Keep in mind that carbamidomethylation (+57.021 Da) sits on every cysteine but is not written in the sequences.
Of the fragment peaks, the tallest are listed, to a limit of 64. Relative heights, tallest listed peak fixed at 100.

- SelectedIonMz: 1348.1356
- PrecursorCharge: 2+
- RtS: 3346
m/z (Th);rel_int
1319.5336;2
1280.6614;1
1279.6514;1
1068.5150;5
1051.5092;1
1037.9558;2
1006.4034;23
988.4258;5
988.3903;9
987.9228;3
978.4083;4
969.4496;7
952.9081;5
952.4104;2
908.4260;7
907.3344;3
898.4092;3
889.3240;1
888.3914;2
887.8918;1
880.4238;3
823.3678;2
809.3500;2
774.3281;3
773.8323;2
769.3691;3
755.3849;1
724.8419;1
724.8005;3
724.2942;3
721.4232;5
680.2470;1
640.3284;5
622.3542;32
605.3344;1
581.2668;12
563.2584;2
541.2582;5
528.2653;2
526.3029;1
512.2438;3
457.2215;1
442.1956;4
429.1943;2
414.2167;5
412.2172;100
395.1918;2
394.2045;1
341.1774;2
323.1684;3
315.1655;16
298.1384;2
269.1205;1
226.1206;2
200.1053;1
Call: ERPES[Phospho]PMVPSEQVVEEAVPLPPQA [99%]
Theoretical neutral mass: 2694.2612 Da
Source protein: FK506-binding protein 15 (FKBP15, Q5T1M5)
Location: 975-998
Taxon: Homo sapiens
Specificity: one end was not made by the enzyme
Peak identities:
269.1205 → b2-NH3
298.1384 → y3-NH3
315.1655 → y3
323.1684 → PPQ internal
394.2045 → y4-H2O
395.1918 → y4-NH3
412.2172 → y4
429.1943 → VEEA internal
442.1956 → PSEQ internal
512.2438 → b4
541.2582 → PSEQV internal
581.2668 → b5-H3PO4
605.3344 → y6-NH3
622.3542 → y6
640.3284 → PSEQVV internal
721.4232 → y7
724.2942 → b12 2+
724.8005 → b12 2+ isotope
724.8419 → b13-H3PO4 2+
773.8323 → b13 2+
774.3281 → b13 2+ isotope
809.3500 → b7-H3PO4
823.3678 → b14 2+
887.8918 → b15 2+
888.3914 → b15 2+ isotope
889.3240 → b7-H2O
907.3344 → b7
908.4260 → b8-H3PO4
952.4104 → b16 2+
978.4083 → a8
987.9228 → b17 2+
988.3903 → b8-H2O
988.4258 → b17 2+ isotope
1006.4034 → b8
1319.5336 → b11

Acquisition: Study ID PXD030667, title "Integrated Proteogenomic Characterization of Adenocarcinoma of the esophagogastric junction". Sample: Homo sapiens. Digest: trypsin. Recorded on autoflex.